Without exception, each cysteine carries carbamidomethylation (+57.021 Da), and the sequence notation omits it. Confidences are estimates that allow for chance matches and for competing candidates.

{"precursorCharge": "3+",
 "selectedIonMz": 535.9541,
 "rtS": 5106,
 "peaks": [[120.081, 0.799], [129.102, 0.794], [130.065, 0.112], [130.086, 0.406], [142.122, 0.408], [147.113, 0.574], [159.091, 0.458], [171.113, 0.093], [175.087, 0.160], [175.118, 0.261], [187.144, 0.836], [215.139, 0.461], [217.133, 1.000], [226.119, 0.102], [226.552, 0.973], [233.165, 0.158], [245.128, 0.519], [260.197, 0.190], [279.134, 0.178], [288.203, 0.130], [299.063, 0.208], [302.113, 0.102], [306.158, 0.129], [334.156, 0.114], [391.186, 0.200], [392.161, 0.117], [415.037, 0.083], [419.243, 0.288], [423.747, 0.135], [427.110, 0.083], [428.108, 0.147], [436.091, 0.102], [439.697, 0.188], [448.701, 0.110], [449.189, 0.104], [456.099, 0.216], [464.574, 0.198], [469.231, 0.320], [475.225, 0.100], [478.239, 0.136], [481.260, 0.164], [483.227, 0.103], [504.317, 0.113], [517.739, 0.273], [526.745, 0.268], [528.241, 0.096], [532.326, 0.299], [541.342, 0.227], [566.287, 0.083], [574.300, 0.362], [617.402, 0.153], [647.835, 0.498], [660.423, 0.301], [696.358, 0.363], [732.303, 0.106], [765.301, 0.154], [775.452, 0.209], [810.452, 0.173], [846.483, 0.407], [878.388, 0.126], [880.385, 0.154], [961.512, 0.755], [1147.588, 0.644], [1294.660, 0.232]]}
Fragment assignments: immonium F (120.081); immonium W (159.091); y1 (175.118); a2 (187.144); b2 (215.139); int(PF-CO) (217.133); int(PF) (245.128); y2 (288.203); int(WD) (302.113); int(FW-CO) (306.158); int(FW) (334.156); y3 (419.243); y7^2 (423.747); y11^3 (464.574); y8^2 (481.260); y4 (532.326); y9^2 (574.300); y10^2 (647.835); y5 (660.423); y11^2 (696.358); int(PFWDAD) (732.303); y6 (775.452); y7 (846.483); y8 (961.512); y9 (1147.588); y10 (1294.660)
Ranked matches:
1. ITPFWDADKLMLR, probability 99%
Modified residues: none | Mass error: +1.2 ppm | Bonds covered: 11 of 12 | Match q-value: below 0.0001 | Protein: histidine kinase (Ferpe_1515, H9UDJ0) | Protein positions: 648-660 | Protein's organism: Fervidobacterium pennivorans

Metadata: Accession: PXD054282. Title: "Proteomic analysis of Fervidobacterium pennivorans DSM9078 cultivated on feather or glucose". Sample: Fervidobacterium pennivorans DSM 9078. Protease: trypsin. Acquisition was done on Orbitrap Exploris 480.